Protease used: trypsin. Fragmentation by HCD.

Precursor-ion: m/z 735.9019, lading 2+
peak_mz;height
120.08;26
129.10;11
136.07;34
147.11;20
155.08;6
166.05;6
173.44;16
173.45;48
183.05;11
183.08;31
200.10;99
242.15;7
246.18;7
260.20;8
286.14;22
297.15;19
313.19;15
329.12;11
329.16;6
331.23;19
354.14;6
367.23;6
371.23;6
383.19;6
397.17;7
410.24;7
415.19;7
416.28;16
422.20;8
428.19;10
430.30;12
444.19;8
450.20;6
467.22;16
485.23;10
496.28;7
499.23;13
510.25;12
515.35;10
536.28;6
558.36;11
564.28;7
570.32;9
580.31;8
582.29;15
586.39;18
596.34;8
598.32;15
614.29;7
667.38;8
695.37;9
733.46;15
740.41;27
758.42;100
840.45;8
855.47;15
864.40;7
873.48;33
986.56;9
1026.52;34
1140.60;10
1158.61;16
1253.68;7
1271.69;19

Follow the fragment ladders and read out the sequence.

A neutral mass of 1469.789 Da follows from the precursor at m/z 735.9019 with charge 2+.

Stepping through the y ions from the C-terminus, beginning from water plus a proton (19.018):
y1 147.11: +128.09 = K
y2 260.20: +113.09 = L/I
y3 331.23: +71.03 = A
y4 430.30: +99.07 = V
y5 558.36: +128.06 = Q
y7 873.48: +315.12 = a gap, perhaps E + W
y8 986.56: +113.08 = L/I
y10 1158.61: +172.05 = a gap, perhaps D + G
y11 1271.69: +113.08 = L/I
Last y ion to MH+: 199.11 = a gap, perhaps A + Q

Start at 1.007 (a proton) and follow the b series from the N-terminus:
b2 200.10: +199.09 = a gap, perhaps A + Q
b3 313.19: +113.09 = L/I
b5 485.23: +172.04 = a gap, perhaps D + G
b6 598.32: +113.09 = L/I
b7 695.37: +97.05 = P

Across the two ladders, b 695.37 to the complement of y 558.36: 218.07 = a gap, perhaps A + M(+15.99), or M + S

These singly charged ions give only part of the sequence: <199.09>L<172.04>LP<218.07>QVALK. Leu and Ile weigh the same, so both are written L.

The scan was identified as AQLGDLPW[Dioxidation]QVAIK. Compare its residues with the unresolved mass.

The gap of 199.09 is AQ, calculated 199.096.
The gap of 172.04 is GD, calculated 172.048.
The gap of 218.07 is W[Dioxidation], calculated 218.069.
Whole peptide: calculated 1469.788 Da, measured 1469.789.

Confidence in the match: fairly confident, 90%
Assigned peaks: y1 +K = 147.11, y2 +I = 260.20, y3 +A = 331.23, y4 +V = 430.30, y5 +Q = 558.36, y7 +PW[Dioxidation] = 873.48, y8 +L = 986.56, y10 +GD = 1158.61, y11 +L = 1271.69, b2 +AQ = 200.10, b3 +L = 313.19, b5 +GD = 485.23, b6 +L = 598.32, b7 +P = 695.37, y1-H2O = 129.10, y10-H2O = 1140.60, y11-H2O = 1253.68, b2-NH3 = 183.08, b5-H2O = 467.22, b6-H2O = 580.31, a6 = 570.32, a7 = 667.38, internal LGD = 286.14, internal GDLP = 383.19, internal PW[Dioxidation]Q = 444.19, internal PW[Dioxidation]QVA = 614.29